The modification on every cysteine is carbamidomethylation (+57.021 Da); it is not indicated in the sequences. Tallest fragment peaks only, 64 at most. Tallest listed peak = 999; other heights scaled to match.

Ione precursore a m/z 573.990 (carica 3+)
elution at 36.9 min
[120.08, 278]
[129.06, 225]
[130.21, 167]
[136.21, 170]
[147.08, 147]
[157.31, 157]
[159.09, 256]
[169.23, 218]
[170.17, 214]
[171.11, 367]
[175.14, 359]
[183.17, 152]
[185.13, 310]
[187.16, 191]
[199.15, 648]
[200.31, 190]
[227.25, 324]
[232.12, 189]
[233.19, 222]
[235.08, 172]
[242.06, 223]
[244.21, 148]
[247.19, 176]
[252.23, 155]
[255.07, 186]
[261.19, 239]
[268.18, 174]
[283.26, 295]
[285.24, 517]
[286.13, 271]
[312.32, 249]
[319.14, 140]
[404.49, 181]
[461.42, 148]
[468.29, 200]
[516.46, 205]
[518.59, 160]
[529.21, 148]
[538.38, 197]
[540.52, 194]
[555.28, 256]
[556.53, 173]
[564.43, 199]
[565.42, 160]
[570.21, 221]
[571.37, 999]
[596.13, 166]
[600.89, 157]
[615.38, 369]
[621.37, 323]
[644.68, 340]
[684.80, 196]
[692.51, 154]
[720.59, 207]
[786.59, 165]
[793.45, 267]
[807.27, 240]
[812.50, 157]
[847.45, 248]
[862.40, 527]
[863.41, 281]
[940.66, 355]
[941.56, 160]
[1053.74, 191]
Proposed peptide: TPSFPHLQQIPSVIR
Confidence in the match: very strong
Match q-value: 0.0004
Order not shown by the fragments: T1-P2, S3-F4, Q9-I10, P11-I14
Annotation: 571.37 y5; 199.15 b2; 171.11 a2; 175.14 y1; 940.66 y8; 644.68 y11 2+; 120.08 imm. F; 1053.74 y9; 268.18 b3-H2O; 596.13 y10 2+; 941.56 y8 iso1; 812.50 y7

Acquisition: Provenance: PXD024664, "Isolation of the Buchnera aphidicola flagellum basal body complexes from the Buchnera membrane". In terms of species, the sample is from Buchnera aphidicola str. APS (Acyrthosiphon pisum). Buchnera cells isolated from pea aphids, lysed (lysozyme, EDTA, Triton, DNase), pH 10, 5000g spins, 30,000g pellet in TET buffer; SDS-PAGE bands excised; C18 nanoLC-MS/MS on Orbitrap Fusion, HCD; SEQUEST/Proteome Discoverer. Experimental condition: strain: APS (symbiont of Acyrthosiphon pisum); material: Buchnera cells isolated from pea aphids; host: Acyrthosiphon pisum line LSR1, 4th instar. Protein digestion was performed with trypsin. The mass spectrometer used for acquisition was Orbitrap Fusion. Expect fragment mass errors of up to 0.5 m/z.